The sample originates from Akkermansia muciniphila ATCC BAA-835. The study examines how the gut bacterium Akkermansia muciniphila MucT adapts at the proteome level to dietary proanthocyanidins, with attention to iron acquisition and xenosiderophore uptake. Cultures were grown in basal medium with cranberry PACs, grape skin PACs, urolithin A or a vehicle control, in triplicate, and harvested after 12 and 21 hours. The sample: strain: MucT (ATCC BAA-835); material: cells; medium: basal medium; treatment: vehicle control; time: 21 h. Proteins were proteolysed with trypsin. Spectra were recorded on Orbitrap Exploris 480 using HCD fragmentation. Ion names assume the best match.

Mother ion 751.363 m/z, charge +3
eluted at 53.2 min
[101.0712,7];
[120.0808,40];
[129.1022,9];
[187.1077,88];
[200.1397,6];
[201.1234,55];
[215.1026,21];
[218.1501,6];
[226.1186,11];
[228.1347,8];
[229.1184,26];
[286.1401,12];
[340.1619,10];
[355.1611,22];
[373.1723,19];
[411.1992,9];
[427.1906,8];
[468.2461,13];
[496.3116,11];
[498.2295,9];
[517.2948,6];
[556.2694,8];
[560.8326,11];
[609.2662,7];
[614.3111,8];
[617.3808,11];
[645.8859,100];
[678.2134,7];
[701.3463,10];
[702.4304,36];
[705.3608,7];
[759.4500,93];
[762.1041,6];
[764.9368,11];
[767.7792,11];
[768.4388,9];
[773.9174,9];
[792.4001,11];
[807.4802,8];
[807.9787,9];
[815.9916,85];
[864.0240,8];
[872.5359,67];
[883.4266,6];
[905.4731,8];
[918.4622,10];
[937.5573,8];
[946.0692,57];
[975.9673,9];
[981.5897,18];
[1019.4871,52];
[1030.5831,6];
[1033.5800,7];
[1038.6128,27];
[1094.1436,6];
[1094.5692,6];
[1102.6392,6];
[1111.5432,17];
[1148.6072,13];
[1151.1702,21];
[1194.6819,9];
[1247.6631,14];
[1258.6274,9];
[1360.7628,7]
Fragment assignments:
y2 +AK	218.1501
y5 +GLE	517.2948
y7 +GM	705.3608
y8 +S	792.4001
y9 +L	905.4731
y10 +K	1033.5800
y11 +D	1148.6072
y12 +V	1247.6631
y13 +L	1360.7628
y14++ +W	773.9174
y17++ +CAD	918.4622
y18++ +D	975.9673
y19++ +S	1019.4871
b2 +DV	215.1026
y1-H2O	129.1022
y2-H2O	200.1397
y2-NH3	201.1234
a2	187.1077
Best candidate: DVSDCADWLVDKLSGMGLEAK [99%]
Formula: C96H154N24O34S2; Theoretical neutral mass: 2251.0501 Da; Intensity explained: 27%; Protein's organism: Akkermansia muciniphila; Residues whose order the peaks leave open: D1-V2, C5-D7, G15-M16, G17-E19, A20-K21
Likely also present: DLGSIQSPQNAFLLNLGLETLHLRVPR, 4+, precursor 751.17. Ions: b2 229.1184, b3 286.1401, b4 373.1723, b6 614.3111, b7 701.3463, b11 1111.5432